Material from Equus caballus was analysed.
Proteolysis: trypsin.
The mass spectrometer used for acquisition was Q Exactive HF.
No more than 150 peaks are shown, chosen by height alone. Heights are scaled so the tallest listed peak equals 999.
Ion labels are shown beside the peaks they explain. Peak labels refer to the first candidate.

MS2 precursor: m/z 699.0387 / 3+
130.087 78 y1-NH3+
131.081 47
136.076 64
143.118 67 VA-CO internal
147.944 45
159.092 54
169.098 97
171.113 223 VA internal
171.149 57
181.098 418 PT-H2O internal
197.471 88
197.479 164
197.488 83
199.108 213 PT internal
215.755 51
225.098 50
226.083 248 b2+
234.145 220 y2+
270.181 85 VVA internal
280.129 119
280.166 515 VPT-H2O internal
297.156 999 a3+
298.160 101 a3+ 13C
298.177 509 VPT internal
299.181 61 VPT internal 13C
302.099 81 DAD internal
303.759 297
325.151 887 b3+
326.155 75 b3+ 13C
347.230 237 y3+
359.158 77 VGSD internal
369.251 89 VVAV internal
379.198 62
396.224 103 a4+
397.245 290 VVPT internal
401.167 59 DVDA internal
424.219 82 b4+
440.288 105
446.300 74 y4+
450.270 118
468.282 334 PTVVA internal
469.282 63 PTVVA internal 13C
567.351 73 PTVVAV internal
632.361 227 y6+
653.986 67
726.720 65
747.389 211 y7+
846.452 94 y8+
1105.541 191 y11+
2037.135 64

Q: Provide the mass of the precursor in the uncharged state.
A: From (m/z − 1.00728) × 3 we get 2094.094 Da.

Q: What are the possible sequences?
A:
- [-17.0265]-QNVVPTVVAVGSDVDADVLSK	0.99